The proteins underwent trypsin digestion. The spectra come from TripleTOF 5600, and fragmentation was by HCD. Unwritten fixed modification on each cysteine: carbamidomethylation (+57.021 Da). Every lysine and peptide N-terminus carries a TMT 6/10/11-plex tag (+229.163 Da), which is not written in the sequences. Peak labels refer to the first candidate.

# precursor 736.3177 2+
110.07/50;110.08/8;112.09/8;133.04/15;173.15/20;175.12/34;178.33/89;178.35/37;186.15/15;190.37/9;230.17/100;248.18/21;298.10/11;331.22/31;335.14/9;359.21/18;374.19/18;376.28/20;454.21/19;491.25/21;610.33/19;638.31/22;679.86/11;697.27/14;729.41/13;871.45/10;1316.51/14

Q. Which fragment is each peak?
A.
y1 +R: 175.12
y2 +C: 335.14
y5 +CMA: 697.27
b1 +T: 331.22
b2 +C: 491.25
b3 +F: 638.31
a3: 610.33
imm H: 110.07
imm R-17: 112.09
imm C(cam): 133.04
cleaved tag: 230.17

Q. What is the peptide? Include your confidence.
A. TCFHCMACR (0.99)

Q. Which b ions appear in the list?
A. b1, b2 and b3.